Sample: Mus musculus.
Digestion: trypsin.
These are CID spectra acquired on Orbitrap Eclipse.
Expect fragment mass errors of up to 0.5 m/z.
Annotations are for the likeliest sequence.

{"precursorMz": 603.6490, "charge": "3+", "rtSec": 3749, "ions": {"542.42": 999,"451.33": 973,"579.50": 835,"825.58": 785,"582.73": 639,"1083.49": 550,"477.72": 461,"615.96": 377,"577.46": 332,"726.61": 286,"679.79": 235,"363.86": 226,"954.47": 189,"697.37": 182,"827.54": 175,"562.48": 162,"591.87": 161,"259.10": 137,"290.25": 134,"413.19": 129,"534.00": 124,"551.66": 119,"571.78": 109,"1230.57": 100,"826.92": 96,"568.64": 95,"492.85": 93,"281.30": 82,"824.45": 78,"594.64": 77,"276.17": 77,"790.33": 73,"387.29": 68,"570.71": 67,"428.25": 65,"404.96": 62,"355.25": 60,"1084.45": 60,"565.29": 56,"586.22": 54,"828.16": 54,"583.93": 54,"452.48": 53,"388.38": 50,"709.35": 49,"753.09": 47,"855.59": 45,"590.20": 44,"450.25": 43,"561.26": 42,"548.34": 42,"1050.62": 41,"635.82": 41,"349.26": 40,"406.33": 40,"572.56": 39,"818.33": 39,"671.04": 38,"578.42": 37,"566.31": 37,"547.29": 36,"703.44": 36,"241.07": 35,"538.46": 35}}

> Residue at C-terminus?
It is lysine (K).

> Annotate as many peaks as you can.
- 451.33: y1 +K[+304.2071]
- 579.50: y2 +Q
- 290.25: y2 2+
- 726.61: y3 +F
- 363.86: y3 2+
- 855.59: y4 +E
- 428.25: y4 2+
- 492.85: y5 2+ +E
- 697.37: b3 +[+304.2071]-NDY
- 825.58: b4 +Q
- 413.19: b4 2+
- 954.47: b5 +E
- 477.72: b5 2+
- 1083.49: b6 +E
- 542.42: b6 2+
- 1230.57: b7 +F
- 615.96: b7 2+
- 679.79: b8 2+ +Q
- 452.48: y1 iso1
- 1084.45: b6 iso1

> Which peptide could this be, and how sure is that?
{"[+304.2071]-NDYQEEFQK[+304.2071]": "99%"}

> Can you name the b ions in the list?
b3, b4, b5, b6, b7 and b8.

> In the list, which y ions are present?
y1, y2, y3, y4 and y5.

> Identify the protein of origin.
Aminopeptidase B (Rnpep, Q8VCT3), residues 582 to 590.

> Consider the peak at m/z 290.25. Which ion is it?
m/z 290.25 is labelled y2 2+, which refers to the last 2 residues (QK), charge 2+.